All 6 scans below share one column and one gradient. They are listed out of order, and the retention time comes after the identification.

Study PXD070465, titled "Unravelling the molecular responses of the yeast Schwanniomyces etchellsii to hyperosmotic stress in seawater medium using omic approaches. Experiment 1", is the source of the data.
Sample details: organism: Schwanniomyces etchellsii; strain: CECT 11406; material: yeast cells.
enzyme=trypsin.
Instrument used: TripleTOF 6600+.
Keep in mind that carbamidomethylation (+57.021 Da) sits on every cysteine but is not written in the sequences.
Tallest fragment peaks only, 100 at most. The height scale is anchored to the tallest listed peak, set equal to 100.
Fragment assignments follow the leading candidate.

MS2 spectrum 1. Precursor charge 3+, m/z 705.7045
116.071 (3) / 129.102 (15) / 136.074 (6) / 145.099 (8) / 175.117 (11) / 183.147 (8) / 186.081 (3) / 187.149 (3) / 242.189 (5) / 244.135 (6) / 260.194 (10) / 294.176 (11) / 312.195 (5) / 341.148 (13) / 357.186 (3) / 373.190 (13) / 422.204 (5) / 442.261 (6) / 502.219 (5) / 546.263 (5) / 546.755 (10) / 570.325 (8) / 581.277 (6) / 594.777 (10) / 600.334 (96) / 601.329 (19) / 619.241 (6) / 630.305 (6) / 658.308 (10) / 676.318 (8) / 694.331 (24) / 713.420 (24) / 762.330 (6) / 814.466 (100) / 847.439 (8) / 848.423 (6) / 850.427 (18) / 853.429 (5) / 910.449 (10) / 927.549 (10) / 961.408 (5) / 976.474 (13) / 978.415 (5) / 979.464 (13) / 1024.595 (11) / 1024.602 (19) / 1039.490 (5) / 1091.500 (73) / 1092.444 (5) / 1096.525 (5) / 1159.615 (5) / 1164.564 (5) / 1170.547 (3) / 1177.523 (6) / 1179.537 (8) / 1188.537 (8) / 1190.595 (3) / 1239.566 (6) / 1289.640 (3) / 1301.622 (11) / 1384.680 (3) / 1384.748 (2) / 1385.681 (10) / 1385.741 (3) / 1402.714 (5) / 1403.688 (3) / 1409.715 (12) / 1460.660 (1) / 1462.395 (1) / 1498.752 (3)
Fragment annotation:
129.102,y1-18
136.074,Y immonium
242.189,b2
260.194,y2
341.148,int(PAGD)
442.261,b4
546.263,b9^2
570.325,b5
594.777,b10^2
600.334,y6
713.420,y7
814.466,y8
847.439,b7
927.549,y9
976.474,b8
1024.602,y10
1091.500,b9
1170.547,b10-18
1188.537,b10
1301.622,b11
1384.680,b12-18
1385.681,b12-17
1498.752,b13-17
Suggested sequence: IKEAQNYEDPITIPAGDIK (high, 99%)
Eluted at 20.9 min

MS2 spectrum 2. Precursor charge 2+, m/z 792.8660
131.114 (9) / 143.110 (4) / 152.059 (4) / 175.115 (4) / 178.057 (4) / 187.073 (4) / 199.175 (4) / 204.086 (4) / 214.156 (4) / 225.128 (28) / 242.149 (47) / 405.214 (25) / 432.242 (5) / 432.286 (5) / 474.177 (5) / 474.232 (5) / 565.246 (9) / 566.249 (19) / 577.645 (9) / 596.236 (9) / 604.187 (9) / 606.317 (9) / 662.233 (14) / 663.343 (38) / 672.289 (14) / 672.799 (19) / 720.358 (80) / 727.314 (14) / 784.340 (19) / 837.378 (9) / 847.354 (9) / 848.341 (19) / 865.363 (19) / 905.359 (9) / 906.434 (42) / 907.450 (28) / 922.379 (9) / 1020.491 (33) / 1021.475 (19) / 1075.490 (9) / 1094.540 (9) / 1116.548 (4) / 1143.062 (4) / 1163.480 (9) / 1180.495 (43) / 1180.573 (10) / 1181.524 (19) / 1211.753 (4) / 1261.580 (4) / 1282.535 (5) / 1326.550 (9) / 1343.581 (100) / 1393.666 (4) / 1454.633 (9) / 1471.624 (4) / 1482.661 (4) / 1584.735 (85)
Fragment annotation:
214.156,a2
242.149,b2
405.214,b3
565.246,b4
606.317,y6
663.343,y7
672.289,y12^2
720.358,y8
727.314,y13-18^2
784.340,precursor-17^2
847.354,b6-18
848.341,b6-17
865.363,b6
905.359,b7-17
906.434,y9
922.379,b7
1020.491,y10
1163.480,y11-17
1180.495,y11
1326.550,y12-17
1343.581,y12
1454.633,y13-17
1471.624,y13
Suggested sequence: IQYCNWGGSSTGVR (high, 99%)
Eluted at 16.9 min

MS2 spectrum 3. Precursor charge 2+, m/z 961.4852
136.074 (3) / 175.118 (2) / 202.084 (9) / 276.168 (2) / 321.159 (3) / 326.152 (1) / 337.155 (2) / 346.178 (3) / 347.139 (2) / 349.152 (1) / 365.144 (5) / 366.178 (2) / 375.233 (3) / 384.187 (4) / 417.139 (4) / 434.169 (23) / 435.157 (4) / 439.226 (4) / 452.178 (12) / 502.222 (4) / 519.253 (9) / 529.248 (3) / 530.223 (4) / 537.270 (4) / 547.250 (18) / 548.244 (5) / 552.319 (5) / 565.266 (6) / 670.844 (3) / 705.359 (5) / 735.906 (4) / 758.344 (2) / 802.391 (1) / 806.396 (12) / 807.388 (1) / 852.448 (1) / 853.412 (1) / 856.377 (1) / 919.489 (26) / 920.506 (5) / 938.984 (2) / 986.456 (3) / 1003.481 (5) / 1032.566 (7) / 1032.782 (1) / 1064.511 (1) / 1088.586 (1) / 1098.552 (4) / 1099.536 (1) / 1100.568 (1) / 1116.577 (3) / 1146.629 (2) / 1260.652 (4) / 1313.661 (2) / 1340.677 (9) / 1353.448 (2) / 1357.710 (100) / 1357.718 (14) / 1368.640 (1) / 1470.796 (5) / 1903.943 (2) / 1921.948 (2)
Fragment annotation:
136.074,Y immonium
175.118,y1
202.084,b2
276.168,y2
337.155,a3
347.139,b3-18
365.144,b3
375.233,y3
434.169,b4-18
435.157,b4-17
452.178,b4
537.270,a5
547.250,b5-18
548.244,b5-17
552.319,int(PNNII)
565.266,b5
670.844,y12-17^2
705.359,y6
735.906,y13^2
758.344,b7-18
806.396,y7
852.448,y15-17^2
919.489,y8
986.456,b9-17
1003.481,b9
1032.566,y9
1098.552,b10-18
1099.536,b10-17
1116.577,b10
1146.629,y10
1260.652,y11
1313.661,b12-18
1340.677,y12-17
1357.710,y12
1470.796,y13
Suggested sequence: SNYSLPNNIITNTDVTR (high, 99%)
Eluted at 24.1 min

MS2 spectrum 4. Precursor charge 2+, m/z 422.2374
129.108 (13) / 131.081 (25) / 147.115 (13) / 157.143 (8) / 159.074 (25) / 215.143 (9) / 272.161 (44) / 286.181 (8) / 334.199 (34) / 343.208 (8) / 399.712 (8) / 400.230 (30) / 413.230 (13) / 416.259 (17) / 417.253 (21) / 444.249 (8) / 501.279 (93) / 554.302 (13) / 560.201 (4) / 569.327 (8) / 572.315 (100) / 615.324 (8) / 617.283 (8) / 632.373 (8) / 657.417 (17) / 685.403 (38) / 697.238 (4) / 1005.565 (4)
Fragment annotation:
131.081,a2
159.074,b2
272.161,b3
334.199,y6-18^2
343.208,y6^2
400.230,y3
413.230,precursor-18^2
444.249,b5
501.279,y4
554.302,y5-18
572.315,y5
685.403,y6
Suggested sequence: SAIATPQR (high, 99%)
Eluted at 6.0 min

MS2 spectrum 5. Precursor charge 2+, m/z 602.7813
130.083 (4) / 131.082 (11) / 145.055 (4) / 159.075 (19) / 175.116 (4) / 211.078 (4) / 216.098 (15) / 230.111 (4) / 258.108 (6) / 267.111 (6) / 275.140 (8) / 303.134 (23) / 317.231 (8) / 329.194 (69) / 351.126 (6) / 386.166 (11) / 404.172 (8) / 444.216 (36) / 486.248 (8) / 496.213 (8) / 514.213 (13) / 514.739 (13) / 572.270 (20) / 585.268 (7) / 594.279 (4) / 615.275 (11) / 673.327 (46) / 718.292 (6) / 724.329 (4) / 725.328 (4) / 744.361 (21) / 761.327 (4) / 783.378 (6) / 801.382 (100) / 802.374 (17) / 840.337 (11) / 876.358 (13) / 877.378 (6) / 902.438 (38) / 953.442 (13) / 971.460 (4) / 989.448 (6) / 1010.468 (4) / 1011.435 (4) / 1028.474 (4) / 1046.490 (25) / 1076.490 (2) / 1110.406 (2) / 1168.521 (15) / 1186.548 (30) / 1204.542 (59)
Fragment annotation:
131.082,a2
159.075,b2
175.116,y1
216.098,b3
230.111,int(TQ)
303.134,b4
329.194,y3
386.166,b5-18
404.172,b5
444.216,y4
514.739,y11-18^2
572.270,y5
594.279,precursor-17^2
615.275,b8-18
673.327,y6
744.361,y7
783.378,y8-18
801.382,y8
876.358,b10
902.438,y9
971.460,y10-18
989.448,y10
1028.474,y11-18
1046.490,y11
Suggested sequence: SAGSTGATQDPGR (high, 99%)
Eluted at 4.0 min

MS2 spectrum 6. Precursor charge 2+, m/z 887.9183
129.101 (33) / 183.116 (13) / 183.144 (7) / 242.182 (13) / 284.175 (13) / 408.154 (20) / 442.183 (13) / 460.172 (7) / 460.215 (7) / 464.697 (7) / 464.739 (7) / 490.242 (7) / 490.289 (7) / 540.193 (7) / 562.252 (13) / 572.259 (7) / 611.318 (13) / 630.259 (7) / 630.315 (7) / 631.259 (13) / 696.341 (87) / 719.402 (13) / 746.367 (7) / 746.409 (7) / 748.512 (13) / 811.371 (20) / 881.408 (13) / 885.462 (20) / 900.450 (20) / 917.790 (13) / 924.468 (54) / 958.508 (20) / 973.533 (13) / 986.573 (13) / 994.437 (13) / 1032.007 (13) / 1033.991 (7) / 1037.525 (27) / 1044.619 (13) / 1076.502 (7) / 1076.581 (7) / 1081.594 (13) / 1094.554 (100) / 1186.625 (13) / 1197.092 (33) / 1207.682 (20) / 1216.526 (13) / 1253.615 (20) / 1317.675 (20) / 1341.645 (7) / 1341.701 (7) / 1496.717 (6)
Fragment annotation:
408.154,b3
696.341,y5
811.371,y6
924.468,y7
1037.525,y8
1094.554,y9
1496.717,y12
Suggested sequence: MFECIGIIDPFNYR (high, 99%)
Eluted at 37.1 min